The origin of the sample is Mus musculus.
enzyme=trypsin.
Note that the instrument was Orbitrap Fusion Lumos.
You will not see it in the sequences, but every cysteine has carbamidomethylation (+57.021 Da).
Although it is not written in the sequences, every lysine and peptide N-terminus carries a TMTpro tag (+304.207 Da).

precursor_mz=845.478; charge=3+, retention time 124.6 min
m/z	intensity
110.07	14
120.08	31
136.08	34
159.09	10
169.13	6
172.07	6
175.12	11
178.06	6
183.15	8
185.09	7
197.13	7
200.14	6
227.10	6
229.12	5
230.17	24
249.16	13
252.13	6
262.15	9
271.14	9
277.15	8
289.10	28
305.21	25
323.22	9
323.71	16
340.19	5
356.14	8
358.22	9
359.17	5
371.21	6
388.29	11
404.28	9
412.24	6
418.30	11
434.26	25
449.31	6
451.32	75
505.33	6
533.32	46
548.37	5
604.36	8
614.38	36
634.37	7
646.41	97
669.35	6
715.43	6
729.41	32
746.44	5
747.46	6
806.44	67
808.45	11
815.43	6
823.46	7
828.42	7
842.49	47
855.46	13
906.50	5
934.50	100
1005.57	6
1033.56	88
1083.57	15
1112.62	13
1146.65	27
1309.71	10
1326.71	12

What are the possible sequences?
EVICQVLYLGNVIDYK (prob. 99%)

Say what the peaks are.
| m/z | ion |
|---|---|
| 136.08 | Y immonium |
| 172.07 | int GN |
| 229.12 | int ID |
| 249.16 | int LY-CO |
| 271.14 | int GNV |
| 277.15 | int LY |
| 289.10 | int CQ |
| 305.21 | whole tag |
| 434.26 | b1 |
| 451.32 | y1 |
| 505.33 | a2 |
| 533.32 | b2 |
| 614.38 | y2 |
| 646.41 | b3 |
| 729.41 | y3 |
| 806.44 | b4 |
| 842.49 | y4 |
| 906.50 | a5 |
| 934.50 | b5 |
| 1005.57 | a6 |
| 1033.56 | b6 |
| 1112.62 | y7 |
| 1146.65 | b7 |
| 1309.71 | b8 |

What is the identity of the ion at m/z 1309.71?
The ion at m/z 1309.71 is b8, corresponding to the first 8 residues (EVICQVLY), charge 1+.

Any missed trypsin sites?
Count: 0.

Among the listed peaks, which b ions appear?
b1, b2, b3, b4, b5, b6, b7 and b8.

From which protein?
OX-2 membrane glycoprotein (Cd200, O54901), residues 211 to 226.